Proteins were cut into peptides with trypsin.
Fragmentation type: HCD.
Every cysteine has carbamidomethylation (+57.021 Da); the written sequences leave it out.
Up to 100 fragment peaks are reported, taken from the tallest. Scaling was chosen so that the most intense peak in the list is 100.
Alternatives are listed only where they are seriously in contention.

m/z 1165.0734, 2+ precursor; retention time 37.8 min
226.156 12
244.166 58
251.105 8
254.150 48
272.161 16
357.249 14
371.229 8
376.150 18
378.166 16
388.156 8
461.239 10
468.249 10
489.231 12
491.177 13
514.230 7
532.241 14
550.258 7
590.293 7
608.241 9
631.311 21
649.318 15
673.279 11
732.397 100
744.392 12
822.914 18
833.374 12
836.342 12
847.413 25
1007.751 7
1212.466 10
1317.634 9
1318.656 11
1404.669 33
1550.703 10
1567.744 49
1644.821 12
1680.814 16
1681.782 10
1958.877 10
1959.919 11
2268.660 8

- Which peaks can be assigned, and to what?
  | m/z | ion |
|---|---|
| 244.166 | y2 +PK |
| 357.249 | y3 +I |
| 732.397 | y6 +PYD |
| 847.413 | y7 +D |
| 1317.634 | y11 |
| 1404.669 | y12 +S |
| 1567.744 | y13 +Y |
| 1680.814 | y14 +I |
| 1958.877 | y16 +DY |
| 272.161 | b3 +GTI |
| 371.229 | b4 +V |
| 649.318 | b6 +DY |
| 226.156 | y2-H2O |
| 1550.703 | y13-NH3 |
| 254.150 | b3-H2O |
| 468.249 | b5-H2O |
| 631.311 | b6-H2O |
| 744.392 | b7-H2O |
| 251.105 | internal-YS |
| 376.150 | internal-DPY |
| 378.166 | internal-VDY |
| 489.231 | internal-IDPY |
| 491.177 | internal-DPYD |

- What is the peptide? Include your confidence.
  GTIVDYIYSNNEIDPYDIPK (99%)

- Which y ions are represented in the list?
  y2, y3, y6, y7, y11, y12, y13, y14 and y16.

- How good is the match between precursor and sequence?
  m/z calculated: 1165.0654. Resulting error: +6.9 ppm.